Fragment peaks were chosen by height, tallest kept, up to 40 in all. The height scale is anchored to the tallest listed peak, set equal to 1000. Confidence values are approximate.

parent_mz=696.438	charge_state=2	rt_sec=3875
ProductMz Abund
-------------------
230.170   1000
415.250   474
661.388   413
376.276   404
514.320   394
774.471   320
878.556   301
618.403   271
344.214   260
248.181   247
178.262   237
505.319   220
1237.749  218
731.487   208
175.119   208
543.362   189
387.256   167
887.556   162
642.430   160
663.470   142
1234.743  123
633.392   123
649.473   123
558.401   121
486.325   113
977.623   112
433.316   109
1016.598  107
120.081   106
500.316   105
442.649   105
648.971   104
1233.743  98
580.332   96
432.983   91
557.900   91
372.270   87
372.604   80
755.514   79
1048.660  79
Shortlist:
1. [TMT6plex]-NAVFLLEK[TMT6plex] 0.99
PTMs: a TMT 6/10/11-plex tag on the N-terminus and a TMT 6/10/11-plex tag on K8 | Monoisotopic mass: 1390.8590 Da | Cleavages seen: 7 of 7 | Order taken from the database: none
Fragment annotation:
immonium F 120.081
tag ion 230.170
b1 344.214
y1 376.276
a2 387.256
b2 415.250
a3 486.325
y2 505.319
b3 514.320
y3 618.403
a4 633.392
b4 661.388
y4 731.487
b5 774.471
y5 878.556
b6 887.556
y6 977.623
b7 1016.598
y7 1048.660

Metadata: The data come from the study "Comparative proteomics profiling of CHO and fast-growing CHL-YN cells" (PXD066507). The sample analysed here came from Cricetulus griseus. Experimental condition: tmt channels: CHO-K1-IgG cells, CHL-YN-IgG cells, lung tissue (triplicates); fraction: 24. The protease used was trypsin. The fragmentation method was HCD, and the measurements were made on Orbitrap Fusion Lumos.